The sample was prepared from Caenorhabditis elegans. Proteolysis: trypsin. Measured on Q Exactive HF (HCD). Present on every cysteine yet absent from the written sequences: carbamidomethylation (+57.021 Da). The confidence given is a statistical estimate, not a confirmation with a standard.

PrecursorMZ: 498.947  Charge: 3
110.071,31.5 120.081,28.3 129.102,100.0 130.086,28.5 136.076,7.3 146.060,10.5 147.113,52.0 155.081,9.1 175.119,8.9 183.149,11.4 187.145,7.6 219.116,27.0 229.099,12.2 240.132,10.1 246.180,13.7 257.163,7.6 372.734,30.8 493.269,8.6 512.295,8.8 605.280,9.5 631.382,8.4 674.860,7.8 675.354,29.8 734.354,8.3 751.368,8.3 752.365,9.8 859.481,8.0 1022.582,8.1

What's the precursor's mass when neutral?
1493.819 Da, where the mass equals 3 times (m/z − 1.00728).

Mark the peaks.
129.102: y1-H2O
147.113: y1
110.071: immonium H
372.734: y6++
675.354: y11-NH3++
130.086: y1-NH3
120.081: b2-H2O++
246.180: y2
240.132: b2-NH3
493.269: parent-NH3+++
631.382: y5
751.368: b6
734.354: b6-NH3
859.481: y7
674.860: b11++
257.163: b2

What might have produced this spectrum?
KQELHDLKQEVK [0.99]

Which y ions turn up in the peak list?
y1, y2, y5, y6 and y7.

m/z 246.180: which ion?
It is y2 at m/z 246.180: the last 2 residues (VK), charge 1+.

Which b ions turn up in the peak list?
b2, b6 and b11.